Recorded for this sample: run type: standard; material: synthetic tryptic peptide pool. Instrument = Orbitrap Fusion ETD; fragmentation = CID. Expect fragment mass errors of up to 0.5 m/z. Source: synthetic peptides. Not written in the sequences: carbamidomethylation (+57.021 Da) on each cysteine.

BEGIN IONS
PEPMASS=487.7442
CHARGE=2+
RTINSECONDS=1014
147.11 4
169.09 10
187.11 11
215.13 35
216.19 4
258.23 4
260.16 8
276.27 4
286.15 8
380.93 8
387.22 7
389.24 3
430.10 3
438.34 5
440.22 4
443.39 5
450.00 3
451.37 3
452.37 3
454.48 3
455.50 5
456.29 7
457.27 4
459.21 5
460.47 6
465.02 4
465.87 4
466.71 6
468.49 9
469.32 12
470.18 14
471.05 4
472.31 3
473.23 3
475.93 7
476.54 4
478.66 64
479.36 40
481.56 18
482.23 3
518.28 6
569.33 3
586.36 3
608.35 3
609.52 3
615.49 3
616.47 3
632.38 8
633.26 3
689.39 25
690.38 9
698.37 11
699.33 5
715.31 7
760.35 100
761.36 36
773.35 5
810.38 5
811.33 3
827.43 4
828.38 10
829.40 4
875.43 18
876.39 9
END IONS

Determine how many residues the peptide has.
Length: 9 residues.

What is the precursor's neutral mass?
973.474 Da [(m/z − 1.00728) × 2].

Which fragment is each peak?
147.11 y1
260.16 y2
389.24 y3
518.28 y4
632.38 y5
689.39 y6
760.35 y7
875.43 y8
215.13 b2
286.15 b3
586.36 b6
715.31 b7
828.38 b8
440.22 b5-NH3
569.33 b6-NH3
698.37 b7-NH3
810.38 b8-H2O
187.11 a2
258.23 a3
478.66 p-H2O²⁺
633.26 y5+i
690.38 y6+i
699.33 b7-NH3+i
761.36 y7+i
829.40 b8+i
876.39 y8+i

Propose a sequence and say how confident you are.
VDAGNEELK (confidence 99%)

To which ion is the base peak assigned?
At m/z 760.35 the ion is y7, which denotes the last 7 residues (AGNEELK), charge 1+.